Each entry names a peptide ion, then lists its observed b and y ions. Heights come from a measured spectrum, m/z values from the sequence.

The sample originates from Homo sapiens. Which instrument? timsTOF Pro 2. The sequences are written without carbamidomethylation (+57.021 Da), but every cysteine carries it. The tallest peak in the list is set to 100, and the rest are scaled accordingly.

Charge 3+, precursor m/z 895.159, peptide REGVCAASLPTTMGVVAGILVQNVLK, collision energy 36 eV
add_peak(359.265, 30) y3;
add_peak(416.193, 64) b8^2;
add_peak(473.308, 51) y4;
add_peak(577.369, 30) y11^2;
add_peak(601.367, 41) y5;
add_peak(602.271, 39) b5;
add_peak(673.309, 21) b6;
add_peak(700.435, 36) y6;
add_peak(716.340, 85) b14^2;
add_peak(720.934, 56) y14^2;
add_peak(744.346, 31) b7;
add_peak(765.874, 55) b15^2;
add_peak(771.458, 38) y15^2;
add_peak(813.519, 65) y7;
add_peak(815.408, 79) b16^2;
add_peak(831.378, 43) b8;
add_peak(850.927, 100) b17^2;
add_peak(870.508, 40) y17^2;
add_peak(879.437, 38) b18^2;
add_peak(926.603, 75) y8;
add_peak(935.979, 37) b19^2;
add_peak(944.462, 21) b9;
add_peak(983.625, 71) y9;
add_peak(992.521, 46) b20^2;
add_peak(1054.662, 43) y10;
add_peak(1106.085, 34) b22^2;
add_peak(1142.562, 29) b11;
add_peak(1153.730, 35) y11;
add_peak(1212.641, 29) b24^2;
add_peak(1252.799, 59) y12;
add_peak(1269.182, 38) b25^2;
add_peak(1309.820, 15) y13;
add_peak(1530.740, 29) b15

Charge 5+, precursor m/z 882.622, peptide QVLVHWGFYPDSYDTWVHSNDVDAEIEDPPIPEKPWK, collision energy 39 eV
add_peak(341.218, 61) b3;
add_peak(430.245, 44) y3;
add_peak(484.261, 59) b8^2;
add_peak(546.316, 84) y9^2;
add_peak(558.340, 35) y4;
add_peak(565.793, 89) b9^2;
add_peak(577.346, 32) b5;
add_peak(603.830, 12) y10^2;
add_peak(614.319, 100) b10^2;
add_peak(668.351, 59) y11^2;
add_peak(671.833, 73) b11^2;
add_peak(724.893, 46) y12^2;
add_peak(784.435, 55) y6;
add_peak(789.414, 55) y13^2;
add_peak(820.446, 44) b7;
add_peak(824.933, 77) y14^2;
add_peak(897.519, 38) y7;
add_peak(967.515, 47) b8;
add_peak(994.572, 33) y8;
add_peak(1046.515, 82) y18^2;
add_peak(1047.491, 99) b17^2;
add_peak(1090.031, 77) y19^2;
add_peak(1091.625, 56) y9;
add_peak(1130.578, 57) b9;
add_peak(1158.561, 41) y20^2;
add_peak(1274.072, 62) b21^2;
add_peak(1323.606, 24) b22^2;
add_peak(1381.120, 37) b23^2;
add_peak(1409.172, 52) y24^2;
add_peak(1429.690, 67) b12;
add_peak(1577.821, 23) y13

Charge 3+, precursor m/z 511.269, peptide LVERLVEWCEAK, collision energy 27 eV
add_peak(213.160, 27) b2;
add_peak(254.115, 32) y4^2;
add_peak(347.193, 26) y3;
add_peak(498.303, 28) b4;
add_peak(507.223, 19) y4;
add_peak(595.803, 21) y9^2;
add_peak(611.388, 12) b5;
add_peak(660.324, 100) y10^2;
add_peak(693.302, 50) y5;
add_peak(693.348, 22) b11^2;
add_peak(709.858, 99) y11^2;
add_peak(710.456, 24) b6;
add_peak(822.345, 21) y6;
add_peak(839.499, 27) b7;
add_peak(921.413, 18) y7;
add_peak(1025.578, 15) b8

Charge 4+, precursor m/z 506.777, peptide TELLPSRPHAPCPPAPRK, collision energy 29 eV
add_peak(231.098, 18) b2;
add_peak(333.208, 47) y6^2;
add_peak(344.182, 32) b3;
add_peak(400.267, 33) y3;
add_peak(413.224, 33) y7^2;
add_peak(461.750, 30) y8^2;
add_peak(471.304, 40) y4;
add_peak(551.804, 46) b10^2;
add_peak(565.798, 27) y10^2;
add_peak(568.357, 100) y5;
add_peak(614.324, 19) y11^2;
add_peak(641.350, 41) b6;
add_peak(665.409, 88) y6;
add_peak(680.346, 40) b12^2;
add_peak(784.417, 39) y14^2;
add_peak(825.440, 25) y7;
add_peak(922.493, 24) y8;
add_peak(939.494, 29) b17^2;
add_peak(1031.563, 26) b9;
add_peak(1130.589, 19) y10

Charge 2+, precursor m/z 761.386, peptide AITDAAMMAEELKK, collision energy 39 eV
add_peak(275.208, 55) y2;
add_peak(388.292, 100) y3;
add_peak(401.203, 94) b4;
add_peak(472.240, 87) b5;
add_peak(517.334, 49) y4;
add_peak(543.277, 63) b6;
add_peak(646.377, 79) y5;
add_peak(674.318, 69) b7;
add_peak(717.414, 91) y6;
add_peak(805.358, 49) b8;
add_peak(848.455, 65) y7;
add_peak(876.395, 25) b9;
add_peak(979.495, 65) y8;
add_peak(1005.438, 55) b10;
add_peak(1050.532, 68) y9;
add_peak(1121.569, 49) y10;
add_peak(1134.481, 29) b11;
add_peak(1236.596, 34) y11;
add_peak(1337.644, 38) y12

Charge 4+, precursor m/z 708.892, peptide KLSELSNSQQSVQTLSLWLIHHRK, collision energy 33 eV
add_peak(402.254, 33) y6^2;
add_peak(430.230, 27) b8^2;
add_peak(440.273, 25) y3;
add_peak(458.261, 36) b4;
add_peak(494.259, 47) b9^2;
add_peak(551.835, 26) y8^2;
add_peak(558.288, 25) b10^2;
add_peak(571.345, 35) b5;
add_peak(577.332, 19) y4;
add_peak(595.351, 53) y9^2;
add_peak(601.804, 32) b11^2;
add_peak(651.893, 16) y10^2;
add_peak(658.377, 25) b6;
add_peak(690.416, 12) y5;
add_peak(702.417, 56) y11^2;
add_peak(766.446, 100) y12^2;
add_peak(772.420, 33) b7;
add_peak(803.500, 23) y6;
add_peak(815.981, 29) y13^2;
add_peak(859.452, 13) b8;
add_peak(859.497, 41) y14^2;
add_peak(923.526, 44) y15^2;
add_peak(987.511, 19) b9;
add_peak(987.555, 8) y16^2;
add_peak(989.579, 28) y7;
add_peak(1102.663, 9) y8;
add_peak(1115.569, 12) b10;
add_peak(1131.609, 25) y19^2;
add_peak(1189.695, 11) y9;
add_peak(1202.601, 3) b11;
add_peak(1301.670, 15) b12

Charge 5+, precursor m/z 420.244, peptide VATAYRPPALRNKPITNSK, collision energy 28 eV
add_peak(234.145, 62) y2;
add_peak(348.188, 100) y3;
add_peak(562.320, 61) y5;
add_peak(659.372, 39) y6;
add_peak(875.510, 59) b16^2;
add_peak(1040.589, 38) b10

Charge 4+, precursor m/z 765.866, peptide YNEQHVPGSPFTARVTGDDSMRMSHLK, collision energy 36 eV
add_peak(260.197, 90) y2;
add_peak(407.156, 77) b3;
add_peak(495.255, 92) y8^2;
add_peak(535.215, 66) b4;
add_peak(552.768, 9) y9^2;
add_peak(672.274, 88) b5;
add_peak(689.316, 87) y12^2;
add_peak(771.342, 76) b6;
add_peak(771.429, 26) y6;
add_peak(976.477, 55) y17^2;
add_peak(1025.004, 87) y18^2;
add_peak(1036.477, 54) b19^2;
add_peak(1068.520, 100) y19^2;
add_peak(1104.529, 8) y9;
add_peak(1145.557, 91) y21^2;
add_peak(1401.130, 52) b25^2